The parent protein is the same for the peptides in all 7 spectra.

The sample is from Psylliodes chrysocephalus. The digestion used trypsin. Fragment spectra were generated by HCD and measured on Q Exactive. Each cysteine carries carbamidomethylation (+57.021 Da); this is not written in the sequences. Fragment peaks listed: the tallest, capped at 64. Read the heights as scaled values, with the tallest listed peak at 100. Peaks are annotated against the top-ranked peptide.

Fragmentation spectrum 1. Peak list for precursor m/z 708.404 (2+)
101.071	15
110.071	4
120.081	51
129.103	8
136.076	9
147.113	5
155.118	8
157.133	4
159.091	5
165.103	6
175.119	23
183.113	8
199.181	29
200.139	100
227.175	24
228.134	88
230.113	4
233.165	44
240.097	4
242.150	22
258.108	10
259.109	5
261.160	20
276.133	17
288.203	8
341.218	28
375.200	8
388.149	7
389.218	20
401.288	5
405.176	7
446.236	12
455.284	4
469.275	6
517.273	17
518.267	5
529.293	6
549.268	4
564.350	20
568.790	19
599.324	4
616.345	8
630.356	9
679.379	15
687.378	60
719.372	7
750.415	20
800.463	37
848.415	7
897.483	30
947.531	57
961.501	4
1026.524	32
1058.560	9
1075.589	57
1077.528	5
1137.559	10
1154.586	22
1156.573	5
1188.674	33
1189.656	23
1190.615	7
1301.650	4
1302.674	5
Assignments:
Imm-Q 101.07
Imm-F 120.08
y1 175.12
II-28 internal 199.18
a2 200.14
II internal 227.18
b2 228.13
IQ internal 242.15
QF internal 276.13
b3 341.22
y3 375.20
y4 446.24
b4 469.28
y5 517.27
y10-18^2 529.29
b5-17 599.32
b5 616.35
y6 630.36
y7 687.38
y8 800.46
y9 947.53
y10-17 1058.56
y10 1075.59
y11 1188.67
ID: NIIQFLGLAAAER
Confidence in the match: confident
Probably mixed in: IFQEFADYILR [z=2] - b2 261.16, y2 288.20, b3 389.22, y3 401.29, y4 564.35, y5 679.38, y6 750.42, y7 897.48, y8 1026.52, y9 1154.59, y10 1301.65

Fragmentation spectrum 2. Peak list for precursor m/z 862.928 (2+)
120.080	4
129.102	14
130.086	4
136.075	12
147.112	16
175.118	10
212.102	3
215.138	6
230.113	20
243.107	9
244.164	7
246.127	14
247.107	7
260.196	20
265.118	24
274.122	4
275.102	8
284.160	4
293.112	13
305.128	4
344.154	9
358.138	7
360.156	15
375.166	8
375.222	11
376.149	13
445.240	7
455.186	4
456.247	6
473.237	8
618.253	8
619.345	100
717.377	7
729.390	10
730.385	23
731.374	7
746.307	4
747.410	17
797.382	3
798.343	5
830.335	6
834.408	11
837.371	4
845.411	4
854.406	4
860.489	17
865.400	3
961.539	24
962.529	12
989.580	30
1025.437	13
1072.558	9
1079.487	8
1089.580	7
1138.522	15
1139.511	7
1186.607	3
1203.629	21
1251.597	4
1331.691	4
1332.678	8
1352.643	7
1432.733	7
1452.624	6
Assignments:
Imm-F 120.08
y1-18 129.10
y1-17 130.09
Imm-Y 136.08
y1 147.11
TQ-18 internal 212.10
TI internal 215.14
TQ internal 230.11
QN internal 243.11
y2 260.20
a2 265.12
b2-18 275.10
b2 293.11
TQN internal 344.15
PFD internal 360.16
y3 375.22
b3-18 376.15
PFDI internal 473.24
b5-18 618.25
y5 619.35
y6-18 729.39
y6-17 730.39
b6-18 746.31
y6 747.41
prec-17^2 854.41
y7 860.49
y8 961.54
y9-17 1072.56
y9 1089.58
y10-17 1186.61
y10 1203.63
y11 1331.69
y12 1432.73
ID: EYTQNQTIQPFDIK
Confidence in the match: confident

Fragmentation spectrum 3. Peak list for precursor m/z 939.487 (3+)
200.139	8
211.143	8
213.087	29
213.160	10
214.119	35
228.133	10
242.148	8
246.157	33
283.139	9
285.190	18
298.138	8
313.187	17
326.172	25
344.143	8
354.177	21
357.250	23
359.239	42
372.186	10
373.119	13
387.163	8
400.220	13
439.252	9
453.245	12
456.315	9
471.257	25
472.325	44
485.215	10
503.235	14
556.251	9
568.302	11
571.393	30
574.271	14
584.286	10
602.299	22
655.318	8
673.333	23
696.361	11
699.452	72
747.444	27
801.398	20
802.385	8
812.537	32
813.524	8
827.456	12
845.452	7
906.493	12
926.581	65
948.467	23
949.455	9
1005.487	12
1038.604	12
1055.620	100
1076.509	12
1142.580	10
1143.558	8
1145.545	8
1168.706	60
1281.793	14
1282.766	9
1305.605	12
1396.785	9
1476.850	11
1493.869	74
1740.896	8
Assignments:
NI-28 internal 200.14
PD internal 213.09
VL internal 213.16
b3 214.12
NI internal 228.13
y2 246.16
b4 313.19
PDL internal 326.17
y3 359.24
CPD internal 373.12
b5 400.22
b6-18 453.25
b6 471.26
y4 472.33
PDLLE internal 568.30
y5 571.39
b7-18 584.29
b7 602.30
b8-18 655.32
b8 673.33
y6 699.45
y13^2 747.44
b9 801.40
y7 812.54
y14^2 827.46
y16^2 906.49
y8 926.58
b10 948.47
b11 1005.49
y9-17 1038.60
y9 1055.62
b13-18 1145.55
y10 1168.71
y11 1281.79
y13-17 1476.85
y13 1493.87
ID: AAAVSAMAQFGASCPDLLENIQVLLAR
Confidence in the match: confident

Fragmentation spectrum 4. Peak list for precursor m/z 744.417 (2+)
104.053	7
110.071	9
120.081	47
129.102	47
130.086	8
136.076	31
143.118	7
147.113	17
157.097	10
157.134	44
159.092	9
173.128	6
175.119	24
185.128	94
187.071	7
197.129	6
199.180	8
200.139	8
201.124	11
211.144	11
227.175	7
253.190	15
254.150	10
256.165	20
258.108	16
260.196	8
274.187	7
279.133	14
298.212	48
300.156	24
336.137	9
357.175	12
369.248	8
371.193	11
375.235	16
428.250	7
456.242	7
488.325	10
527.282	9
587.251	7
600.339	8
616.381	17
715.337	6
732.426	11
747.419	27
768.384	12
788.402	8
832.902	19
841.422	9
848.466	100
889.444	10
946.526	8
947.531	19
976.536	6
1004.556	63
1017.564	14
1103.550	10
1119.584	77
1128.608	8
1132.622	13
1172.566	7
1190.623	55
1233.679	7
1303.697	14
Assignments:
Imm-M 104.05
GV-28 internal 129.10
GV internal 157.10
a2 157.13
VT-28 internal 173.13
y1 175.12
b2 185.13
AD internal 187.07
VT internal 201.12
ALA internal 256.17
y2 274.19
b3 298.21
LAD internal 300.16
LADG internal 357.18
b4 369.25
ALAD internal 371.19
y3 375.24
y4 488.33
y5 616.38
y6 747.42
y7 848.47
y8 947.53
y9 1004.56
y10 1119.58
y11 1190.62
y12 1303.70
ID: LALADGVTMQLTVR
Confidence in the match: confident

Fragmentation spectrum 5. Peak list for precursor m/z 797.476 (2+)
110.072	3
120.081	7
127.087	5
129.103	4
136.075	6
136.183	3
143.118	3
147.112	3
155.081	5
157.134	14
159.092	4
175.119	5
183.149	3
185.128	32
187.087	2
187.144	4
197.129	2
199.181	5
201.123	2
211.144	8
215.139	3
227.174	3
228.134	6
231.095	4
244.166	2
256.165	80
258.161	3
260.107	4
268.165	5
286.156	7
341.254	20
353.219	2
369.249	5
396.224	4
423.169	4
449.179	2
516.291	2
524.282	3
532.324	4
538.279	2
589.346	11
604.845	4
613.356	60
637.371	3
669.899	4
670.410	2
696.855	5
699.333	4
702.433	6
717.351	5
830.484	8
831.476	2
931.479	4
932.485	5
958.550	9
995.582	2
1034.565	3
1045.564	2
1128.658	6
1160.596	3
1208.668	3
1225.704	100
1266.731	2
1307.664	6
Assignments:
Imm-F 120.08
PG-28 internal 127.09
PG internal 155.08
a2 157.13
y1 175.12
IP-28 internal 183.15
b2 185.13
IP internal 211.14
b3 256.17
IPG internal 268.17
a4 341.25
AAIP internal 353.22
b4 369.25
PGIQ internal 396.22
PGIQQ internal 524.28
y4 532.32
y5 589.35
y11-17^2 604.85
y11^2 613.36
PGIQQL internal 637.37
y12^2 669.90
y6 702.43
y7 830.48
y8 958.55
y10 1128.66
y11-17 1208.67
y11 1225.70
ID: LAAIPGIQQLGPLFR
Confidence in the match: confident

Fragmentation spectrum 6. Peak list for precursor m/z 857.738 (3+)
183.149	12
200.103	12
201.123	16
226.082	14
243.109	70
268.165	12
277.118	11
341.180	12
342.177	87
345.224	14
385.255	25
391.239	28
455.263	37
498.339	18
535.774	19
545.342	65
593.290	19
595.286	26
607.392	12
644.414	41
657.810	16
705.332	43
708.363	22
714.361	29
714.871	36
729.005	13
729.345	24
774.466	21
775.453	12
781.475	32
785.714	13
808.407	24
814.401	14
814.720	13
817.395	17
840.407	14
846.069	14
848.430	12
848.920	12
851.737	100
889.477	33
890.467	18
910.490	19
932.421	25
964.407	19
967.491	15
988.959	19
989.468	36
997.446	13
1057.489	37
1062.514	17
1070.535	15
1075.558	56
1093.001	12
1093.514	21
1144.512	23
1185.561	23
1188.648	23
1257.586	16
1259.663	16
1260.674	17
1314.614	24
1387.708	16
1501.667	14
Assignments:
SL internal 201.12
EF internal 277.12
y3 345.22
y7^2 391.24
y9^2 535.77
y5 545.34
y10^2 593.29
b6 595.29
y6 644.41
y11^2 657.81
y12-18^2 705.33
b7 708.36
y12^2 714.36
y7 781.48
y20^3 785.71
y21^3 814.72
prec-18^3 851.74
y15^2 932.42
b16^2 964.41
y16^2 988.96
y16^2+i 989.47
b9 997.45
y17^2 1057.49
y9 1070.54
y18^2 1093.00
b10 1144.51
y10 1185.56
b11 1257.59
y11 1314.61
b13 1501.67
ID: ESGLAHLCEFIEDCEHVSLAVR
Confidence in the match: confident

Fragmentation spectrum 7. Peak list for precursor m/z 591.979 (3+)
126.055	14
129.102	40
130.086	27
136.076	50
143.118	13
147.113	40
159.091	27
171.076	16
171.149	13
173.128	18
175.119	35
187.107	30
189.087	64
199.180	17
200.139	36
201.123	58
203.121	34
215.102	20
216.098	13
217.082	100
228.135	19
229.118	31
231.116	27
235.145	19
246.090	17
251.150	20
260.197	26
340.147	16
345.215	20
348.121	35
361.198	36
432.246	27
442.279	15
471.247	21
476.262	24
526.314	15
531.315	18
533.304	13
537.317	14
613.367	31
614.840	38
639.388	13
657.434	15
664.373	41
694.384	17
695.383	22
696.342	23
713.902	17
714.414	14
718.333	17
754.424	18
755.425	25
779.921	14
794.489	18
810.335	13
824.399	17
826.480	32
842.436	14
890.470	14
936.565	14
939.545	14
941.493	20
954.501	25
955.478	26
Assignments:
y1-18 129.10
y1-17 130.09
Imm-Y 136.08
y1 147.11
a2 189.09
b2 217.08
y2 260.20
b3 348.12
y10^2 533.30
y11^2 614.84
y6 657.43
y12^2 664.37
y13^2 713.90
y7 794.49
y9 936.57
ID: SEMVVYEAAHAIVNLK
Confidence in the match: confident

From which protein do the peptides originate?
Coatomer subunit gamma (PSYICH_LOCUS15667, A0A9P0DBH8).

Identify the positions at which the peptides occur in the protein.
SEMVVYEAAHAIVNLK (263-278), ESGLAHLCEFIEDCEHVSLAVR (433-454), AAAVSAMAQFGASCPDLLENIQVLLAR (489-515), EYTQNQTIQPFDIK (564-577), LAAIPGIQQLGPLFR (621-635), NIIQFLGLAAAER (808-820), LALADGVTMQLTVR (851-864).

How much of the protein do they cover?
Coverage by residue: 121 of 879 (14%).